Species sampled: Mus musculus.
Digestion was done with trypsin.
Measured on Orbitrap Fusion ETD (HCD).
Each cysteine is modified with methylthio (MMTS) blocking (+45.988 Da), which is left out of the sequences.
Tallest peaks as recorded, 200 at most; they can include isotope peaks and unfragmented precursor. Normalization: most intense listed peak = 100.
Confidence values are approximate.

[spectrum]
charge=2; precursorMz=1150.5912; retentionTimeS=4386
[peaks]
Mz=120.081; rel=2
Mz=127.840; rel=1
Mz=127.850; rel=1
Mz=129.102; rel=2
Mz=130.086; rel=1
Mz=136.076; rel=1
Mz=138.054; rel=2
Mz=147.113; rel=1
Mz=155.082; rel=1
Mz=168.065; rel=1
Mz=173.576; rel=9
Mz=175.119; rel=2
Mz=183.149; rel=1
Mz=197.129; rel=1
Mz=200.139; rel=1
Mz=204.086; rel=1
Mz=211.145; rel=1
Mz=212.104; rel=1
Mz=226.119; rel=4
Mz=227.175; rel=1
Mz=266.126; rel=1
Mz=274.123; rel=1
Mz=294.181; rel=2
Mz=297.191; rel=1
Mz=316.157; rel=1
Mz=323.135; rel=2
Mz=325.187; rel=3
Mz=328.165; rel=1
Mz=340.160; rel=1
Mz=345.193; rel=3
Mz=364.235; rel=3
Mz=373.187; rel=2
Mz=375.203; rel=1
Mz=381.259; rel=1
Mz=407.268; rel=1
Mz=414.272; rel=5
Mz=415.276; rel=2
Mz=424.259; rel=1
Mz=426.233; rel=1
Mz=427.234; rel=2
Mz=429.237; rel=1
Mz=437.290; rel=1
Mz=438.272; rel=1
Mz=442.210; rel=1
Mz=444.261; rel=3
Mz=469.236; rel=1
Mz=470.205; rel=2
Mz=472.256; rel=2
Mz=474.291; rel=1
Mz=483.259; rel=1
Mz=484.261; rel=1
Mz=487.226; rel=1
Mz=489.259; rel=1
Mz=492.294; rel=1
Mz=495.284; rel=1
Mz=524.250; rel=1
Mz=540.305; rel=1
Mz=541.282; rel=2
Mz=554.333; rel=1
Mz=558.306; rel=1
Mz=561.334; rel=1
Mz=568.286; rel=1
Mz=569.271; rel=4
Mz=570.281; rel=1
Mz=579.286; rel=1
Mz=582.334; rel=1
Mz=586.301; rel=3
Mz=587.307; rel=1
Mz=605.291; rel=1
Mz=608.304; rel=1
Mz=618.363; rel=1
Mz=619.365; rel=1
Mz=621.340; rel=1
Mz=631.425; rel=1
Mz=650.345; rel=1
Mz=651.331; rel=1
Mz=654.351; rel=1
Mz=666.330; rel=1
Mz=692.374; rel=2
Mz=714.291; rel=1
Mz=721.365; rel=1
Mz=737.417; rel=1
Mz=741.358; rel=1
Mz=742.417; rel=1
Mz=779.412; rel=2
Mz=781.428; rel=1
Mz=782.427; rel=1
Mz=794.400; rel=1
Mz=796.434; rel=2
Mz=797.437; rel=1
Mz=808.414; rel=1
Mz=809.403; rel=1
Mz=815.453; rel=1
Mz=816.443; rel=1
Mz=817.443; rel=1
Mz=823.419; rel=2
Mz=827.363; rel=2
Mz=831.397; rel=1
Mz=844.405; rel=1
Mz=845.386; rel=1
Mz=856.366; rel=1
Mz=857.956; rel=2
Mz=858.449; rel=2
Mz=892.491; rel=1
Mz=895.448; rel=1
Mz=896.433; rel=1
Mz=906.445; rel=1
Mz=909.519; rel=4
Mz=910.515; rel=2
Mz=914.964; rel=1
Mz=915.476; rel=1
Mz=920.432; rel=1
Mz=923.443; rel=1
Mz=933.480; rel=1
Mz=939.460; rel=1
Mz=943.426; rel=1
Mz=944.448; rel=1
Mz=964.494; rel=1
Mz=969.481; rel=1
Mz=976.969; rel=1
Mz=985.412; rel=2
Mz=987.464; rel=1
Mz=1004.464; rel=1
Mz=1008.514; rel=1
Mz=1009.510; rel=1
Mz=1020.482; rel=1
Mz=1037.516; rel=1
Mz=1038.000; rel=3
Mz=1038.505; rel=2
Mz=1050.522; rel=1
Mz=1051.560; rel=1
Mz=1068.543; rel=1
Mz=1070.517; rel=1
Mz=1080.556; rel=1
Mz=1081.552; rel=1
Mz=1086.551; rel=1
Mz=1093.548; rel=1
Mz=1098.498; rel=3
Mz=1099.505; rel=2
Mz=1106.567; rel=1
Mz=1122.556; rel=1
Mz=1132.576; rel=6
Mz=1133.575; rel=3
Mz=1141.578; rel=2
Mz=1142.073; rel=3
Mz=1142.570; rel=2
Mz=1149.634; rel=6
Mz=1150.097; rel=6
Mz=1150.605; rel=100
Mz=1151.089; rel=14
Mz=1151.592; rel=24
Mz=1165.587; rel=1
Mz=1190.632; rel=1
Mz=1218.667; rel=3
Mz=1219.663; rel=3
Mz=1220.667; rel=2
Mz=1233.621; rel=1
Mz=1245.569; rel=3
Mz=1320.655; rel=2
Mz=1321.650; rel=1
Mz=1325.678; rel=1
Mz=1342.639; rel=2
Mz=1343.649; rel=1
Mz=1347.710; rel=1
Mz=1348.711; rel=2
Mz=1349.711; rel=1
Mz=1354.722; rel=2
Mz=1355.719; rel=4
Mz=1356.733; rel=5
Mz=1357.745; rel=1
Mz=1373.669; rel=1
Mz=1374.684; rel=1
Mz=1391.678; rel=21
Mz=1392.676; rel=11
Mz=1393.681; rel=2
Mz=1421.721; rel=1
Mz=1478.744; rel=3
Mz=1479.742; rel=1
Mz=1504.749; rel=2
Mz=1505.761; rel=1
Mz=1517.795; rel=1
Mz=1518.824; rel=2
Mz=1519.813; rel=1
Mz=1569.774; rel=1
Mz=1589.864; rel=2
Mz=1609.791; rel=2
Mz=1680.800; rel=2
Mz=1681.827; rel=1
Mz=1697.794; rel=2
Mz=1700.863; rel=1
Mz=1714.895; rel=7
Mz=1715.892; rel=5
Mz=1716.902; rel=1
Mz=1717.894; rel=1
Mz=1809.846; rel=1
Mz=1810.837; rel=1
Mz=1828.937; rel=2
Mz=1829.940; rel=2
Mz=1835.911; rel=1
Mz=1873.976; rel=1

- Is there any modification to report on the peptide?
  No modification to report.

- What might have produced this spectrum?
  - GPAFVNPLIPENKEEEELFK, confident, 99%

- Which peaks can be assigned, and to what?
  immonium F = 120.081 | y1-H2O = 129.102 | y1-NH3 = 130.086 | y1 = 147.113 | b2 = 155.082 | b3 = 226.119 | y2 = 294.181 | internal NPL = 325.187 | a4 = 345.193 | b4 = 373.187 | y3 = 407.268 | internal VNPL = 424.259 | internal NPLI = 438.272 | a5 = 444.261 | b5 = 472.256 | a6 = 558.306 | b6-H2O = 568.286 | b6-NH3 = 569.271 | b6 = 586.301 | b6 isotope = 587.307 | b7-NH3 = 666.330 | b8-NH3 = 779.412 | y6 = 794.400 | b8 = 796.434 | b8 isotope = 797.437 | b15-H2O++ = 809.403 | y14++ = 857.956 | b9-NH3 = 892.491 | y15-NH3++ = 906.445 | b9 = 909.519 | b9 isotope = 910.515 | y15++ = 914.964 | y7 = 923.443 | y16++ = 964.494 | b19-H2O++ = 1068.543 | parent-H2O++ = 1141.578 | parent-NH3++ = 1142.073 | parent-NH3++ isotope = 1142.570 | y9 = 1165.587 | y11-H2O = 1373.669 | y11 = 1391.678 | y11 isotope = 1392.676 | y11 2nd isotope = 1393.681 | y12 = 1504.749 | y12 isotope = 1505.761 | y14 = 1714.895 | y14 isotope = 1715.892 | y14 2nd isotope = 1716.902 | y14 3rd isotope = 1717.894 | y15 = 1828.937 | y15 isotope = 1829.940

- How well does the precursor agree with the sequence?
  Referenced to the computed m/z of 1150.5941, the error is -2.5 ppm.

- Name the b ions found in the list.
  b2, b3, b4, b5, b6, b8 and b9.

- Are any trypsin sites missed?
  1 found, after K13.

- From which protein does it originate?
  Acyl-coenzyme A thioesterase 9, mitochondrial (Acot9, Q9R0X4), residues 212 to 231.